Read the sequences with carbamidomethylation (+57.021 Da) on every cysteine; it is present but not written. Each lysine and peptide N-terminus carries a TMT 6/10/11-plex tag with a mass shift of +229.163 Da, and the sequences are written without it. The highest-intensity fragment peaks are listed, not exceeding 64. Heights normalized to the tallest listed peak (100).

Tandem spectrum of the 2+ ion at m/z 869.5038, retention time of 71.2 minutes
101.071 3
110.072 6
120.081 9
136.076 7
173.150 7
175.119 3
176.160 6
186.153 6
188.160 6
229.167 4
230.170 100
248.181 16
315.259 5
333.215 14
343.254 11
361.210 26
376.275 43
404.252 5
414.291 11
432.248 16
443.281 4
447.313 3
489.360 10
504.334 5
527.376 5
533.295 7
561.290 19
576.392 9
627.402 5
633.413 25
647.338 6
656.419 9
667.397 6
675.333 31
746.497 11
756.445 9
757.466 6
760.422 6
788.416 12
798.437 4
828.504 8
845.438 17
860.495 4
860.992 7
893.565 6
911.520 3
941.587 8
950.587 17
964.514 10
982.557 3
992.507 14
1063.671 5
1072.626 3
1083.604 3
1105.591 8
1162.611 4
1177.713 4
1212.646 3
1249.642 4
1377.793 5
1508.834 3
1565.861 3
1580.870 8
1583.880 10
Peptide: MAENLGFLGSLK
Conf.: 0.99
Chemical formula: C73[13C]8H134N16[15N]2O21S
Matched intensity: 69%
Cleavages seen: 11 of 11
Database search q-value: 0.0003
Protein match: Succinate--CoA ligase [GDP-forming] subunit beta, mitochondrial (Suclg2, Q9Z2I8)
Position in protein: 208-219
Organism: Mus musculus
Precursor neutral mass: 1736.993 Da
Residues the ladder does not order: none
What each peak is: 376.275 (y1); 489.360 (y2); 576.392 (y3); 633.413 (y4); 746.497 (y5); 893.565 (y6); 950.587 (y7); 1063.671 (y8); 1177.713 (y9); 1377.793 (y11); 361.210 (b1); 432.248 (b2); 561.290 (b3); 675.333 (b4); 788.416 (b5); 845.438 (b6); 992.507 (b7); 1105.591 (b8); 1162.611 (b9); 1249.642 (b10); 333.215 (a1); 404.252 (a2); 533.295 (a3); 647.338 (a4); 760.422 (a5); 964.514 (a7); 860.495 (prec-18^2); 860.992 (prec-17^2); 120.081 (Imm-F); 230.170 (cleaved tag)
Looks chimeric with: LALETALMYGAK, 2+, precursor 870.01. Ions: 414.291 (b2); 447.313 (y2); 504.334 (y3); 527.376 (b3); 656.419 (b4); 667.397 (y4); 757.466 (b5); 798.437 (y5); 828.504 (b6); 911.520 (y6); 941.587 (b7); 982.557 (y7); 1072.626 (b8); 1083.604 (y8); 1212.646 (y9)

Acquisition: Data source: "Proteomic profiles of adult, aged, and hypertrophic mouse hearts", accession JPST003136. Organism(s): Mus musculus. Sample conditions: strain: C57BL/6J; material: heart left ventricle. The peptides come from proteins digested with trypsin. The instrument in this experiment was Q Exactive; ions were fragmented by HCD.